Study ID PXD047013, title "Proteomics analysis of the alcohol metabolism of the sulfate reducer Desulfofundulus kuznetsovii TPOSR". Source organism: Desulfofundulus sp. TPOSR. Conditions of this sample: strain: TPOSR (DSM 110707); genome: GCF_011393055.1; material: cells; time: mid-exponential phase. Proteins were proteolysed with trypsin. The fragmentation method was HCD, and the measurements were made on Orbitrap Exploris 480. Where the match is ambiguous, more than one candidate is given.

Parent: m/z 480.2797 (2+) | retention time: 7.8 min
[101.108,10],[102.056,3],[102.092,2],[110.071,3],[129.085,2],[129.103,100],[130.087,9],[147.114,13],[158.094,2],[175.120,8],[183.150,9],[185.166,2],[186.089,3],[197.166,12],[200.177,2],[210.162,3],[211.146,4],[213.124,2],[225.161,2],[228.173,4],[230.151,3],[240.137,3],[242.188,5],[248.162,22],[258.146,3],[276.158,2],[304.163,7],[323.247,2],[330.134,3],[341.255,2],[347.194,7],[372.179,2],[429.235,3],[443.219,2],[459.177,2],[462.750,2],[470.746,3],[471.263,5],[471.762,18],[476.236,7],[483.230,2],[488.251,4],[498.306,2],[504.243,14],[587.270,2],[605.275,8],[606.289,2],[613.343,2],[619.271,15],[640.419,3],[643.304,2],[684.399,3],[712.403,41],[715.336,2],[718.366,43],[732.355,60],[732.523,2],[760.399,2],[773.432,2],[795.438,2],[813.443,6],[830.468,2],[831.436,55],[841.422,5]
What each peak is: a1 101.108 | immonium E 102.056 | y1-H2O 129.103 | y1-NH3 130.087 | y1 147.114 | b2-NH3 225.161 | b2 242.188 | y2-H2O 258.146 | y2 276.158 | int(EEA) 330.134 | y3 347.194 | int(IEE) 372.179 | int(IEEA) 443.219 | int(EEAE) 459.177 | precursor-H2O++ 471.263 | precursor-NH3++ 471.762 | y4 476.236 | y5-H2O 587.270 | y5 605.275 | b6 684.399 | y6 718.366 | b7-H2O 795.438 | b7 813.443 | y7 831.436
Leading candidate: KIIEEAEK
Est. probability: 90%
Formula: C42H74N10O15
Precursor mass error: +11.8 ppm
Share of listed intensity explained: 54%
Backbone bonds with an ion: 7 of 7
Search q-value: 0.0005